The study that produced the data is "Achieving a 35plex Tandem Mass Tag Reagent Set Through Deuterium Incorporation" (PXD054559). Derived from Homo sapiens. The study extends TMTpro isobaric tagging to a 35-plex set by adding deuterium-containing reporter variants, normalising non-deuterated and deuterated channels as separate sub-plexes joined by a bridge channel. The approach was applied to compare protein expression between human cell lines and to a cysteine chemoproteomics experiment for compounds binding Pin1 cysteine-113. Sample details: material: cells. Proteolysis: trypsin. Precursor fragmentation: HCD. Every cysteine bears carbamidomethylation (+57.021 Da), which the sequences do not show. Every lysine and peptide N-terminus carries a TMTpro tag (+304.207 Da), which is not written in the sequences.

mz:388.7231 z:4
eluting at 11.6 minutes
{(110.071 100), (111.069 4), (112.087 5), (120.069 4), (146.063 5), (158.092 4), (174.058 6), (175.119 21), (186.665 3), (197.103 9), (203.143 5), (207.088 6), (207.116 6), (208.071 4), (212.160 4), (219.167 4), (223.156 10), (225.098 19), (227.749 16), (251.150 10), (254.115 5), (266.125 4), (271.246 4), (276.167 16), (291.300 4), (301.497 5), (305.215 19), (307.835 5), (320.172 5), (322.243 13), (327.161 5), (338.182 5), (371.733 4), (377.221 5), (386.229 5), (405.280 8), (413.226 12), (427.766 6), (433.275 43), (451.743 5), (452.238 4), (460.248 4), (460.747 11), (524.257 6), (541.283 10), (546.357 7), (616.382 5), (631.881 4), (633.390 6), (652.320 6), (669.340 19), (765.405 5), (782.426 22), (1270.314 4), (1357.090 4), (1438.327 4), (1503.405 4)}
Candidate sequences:
* QLSHLQQHTR | 99%
Formula: C60[13C]7H111N21[15N]2O19
Calculated mass: 1550.8602 Da
Precursor mass error: +2.0 ppm
Backbone bonds with an ion: 9 of 9
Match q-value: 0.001
Measured neutral mass: 1550.863 Da
Order not shown by the fragments: none
Ion assignments: [(110.071, "Imm-H"), (433.275, "b1"), (782.426, "y6"), (175.119, "y1"), (669.340, "y5"), (225.098, "internal SH"), (305.215, "whole tag"), (276.167, "y2"), (413.226, "y3"), (223.156, "internal HL-28"), (251.150, "internal HL"), (541.283, "y4"), (197.103, "internal SH-28"), (405.280, "a1"), (546.357, "b2"), (652.320, "y5-17"), (207.116, "y3^2"), (633.390, "b3"), (207.088, "internal SH-18"), (524.257, "y4-17"), (765.405, "y6-17"), (338.182, "internal LSH"), (112.087, "Imm-R-17"), (320.172, "internal LSH-18"), (266.125, "internal QH"), (158.092, "y1-17"), (460.248, "y7^2")]